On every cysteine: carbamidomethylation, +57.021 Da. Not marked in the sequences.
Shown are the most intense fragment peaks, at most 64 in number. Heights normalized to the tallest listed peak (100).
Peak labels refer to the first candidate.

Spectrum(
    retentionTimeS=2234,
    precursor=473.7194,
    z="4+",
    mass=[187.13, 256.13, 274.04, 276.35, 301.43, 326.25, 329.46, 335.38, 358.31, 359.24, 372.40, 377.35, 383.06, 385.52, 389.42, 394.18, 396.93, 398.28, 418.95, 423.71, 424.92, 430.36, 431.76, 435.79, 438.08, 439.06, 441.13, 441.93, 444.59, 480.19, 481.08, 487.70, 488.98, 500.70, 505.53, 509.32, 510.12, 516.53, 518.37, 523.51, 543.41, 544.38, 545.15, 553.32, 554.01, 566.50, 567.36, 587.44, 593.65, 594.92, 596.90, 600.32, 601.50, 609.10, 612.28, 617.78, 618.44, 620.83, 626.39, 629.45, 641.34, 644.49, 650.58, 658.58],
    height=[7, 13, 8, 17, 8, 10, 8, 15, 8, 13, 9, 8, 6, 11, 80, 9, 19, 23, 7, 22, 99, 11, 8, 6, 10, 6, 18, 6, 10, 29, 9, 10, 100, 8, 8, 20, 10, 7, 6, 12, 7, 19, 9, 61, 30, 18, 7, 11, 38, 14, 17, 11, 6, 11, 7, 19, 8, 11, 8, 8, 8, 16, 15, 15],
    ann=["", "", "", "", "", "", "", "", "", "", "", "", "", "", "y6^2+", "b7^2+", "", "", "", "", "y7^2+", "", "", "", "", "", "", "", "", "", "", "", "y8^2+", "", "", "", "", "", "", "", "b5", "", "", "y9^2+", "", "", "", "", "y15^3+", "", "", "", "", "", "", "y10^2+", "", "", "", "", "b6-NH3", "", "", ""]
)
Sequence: NGKDQDEEQAPEYRGR, very strong
Elemental formula: C76H118N26O31
Calculated mass: 1890.8456 Da
Error: +1.5 ppm
Bond coverage: 7 of 15
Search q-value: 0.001
From protein: Myelin-oligodendrocyte glycoprotein (MOG, P55803)
Measured neutral mass: 1890.848 Da

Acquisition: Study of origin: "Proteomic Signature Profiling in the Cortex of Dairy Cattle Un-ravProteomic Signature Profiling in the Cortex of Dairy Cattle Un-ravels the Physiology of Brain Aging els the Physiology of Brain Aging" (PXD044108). The sample analysed here came from Bos taurus. Sample details: material: brain cortex; health: healthy; treatment: adult (7-12 years). The peptides come from proteins digested with trypsin. Instrument and fragmentation method: LTQ Orbitrap, CID. Fragments were measured at unit resolution, so match them within 0.5 m/z.